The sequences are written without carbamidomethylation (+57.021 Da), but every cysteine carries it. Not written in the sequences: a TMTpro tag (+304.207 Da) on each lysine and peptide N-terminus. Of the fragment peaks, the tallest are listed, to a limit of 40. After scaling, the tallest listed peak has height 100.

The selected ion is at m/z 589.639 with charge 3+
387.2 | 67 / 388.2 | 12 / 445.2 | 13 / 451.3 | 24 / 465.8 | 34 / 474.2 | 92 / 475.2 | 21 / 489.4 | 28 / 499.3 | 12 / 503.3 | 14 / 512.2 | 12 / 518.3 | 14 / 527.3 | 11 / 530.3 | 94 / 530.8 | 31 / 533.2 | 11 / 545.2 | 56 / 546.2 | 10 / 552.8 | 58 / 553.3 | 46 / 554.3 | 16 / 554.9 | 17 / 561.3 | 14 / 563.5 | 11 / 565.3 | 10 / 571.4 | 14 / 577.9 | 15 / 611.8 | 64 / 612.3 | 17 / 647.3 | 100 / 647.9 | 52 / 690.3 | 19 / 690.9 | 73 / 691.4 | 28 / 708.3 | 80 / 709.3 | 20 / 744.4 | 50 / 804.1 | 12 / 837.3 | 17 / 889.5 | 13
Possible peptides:
1) ALPSAWEYASPDR (99%)
Mods: only the fixed ones; Calculated monoisotopic mass: 1765.8960 Da; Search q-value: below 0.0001; Taxon: Streptomyces formicae; Neutral mass: 1765.895 Da
Fragment assignments:
y3: 387.2
y4: 474.2
y5: 545.2
y6: 708.3
y7: 837.3
y8^2: 512.2
b2: 489.4
b5: 744.4
b6^2: 465.8
b7^2: 530.3
b8^2: 611.8
b9^2: 647.3
b10^2: 690.9
y5-H2O: 527.3
y3 13C: 388.2
y4 13C: 475.2
y5 13C: 546.2
y6 13C: 709.3

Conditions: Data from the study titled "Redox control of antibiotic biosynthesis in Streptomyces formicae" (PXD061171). Sample from Streptomyces formicae. Sample details: material: whole-cell biomass; medium: SFM agar; time: 5 days growth. The proteins underwent trypsin digestion. Acquisition details: instrument Orbitrap Eclipse, fragmentation CID. Expect fragment mass errors of up to 0.5 m/z.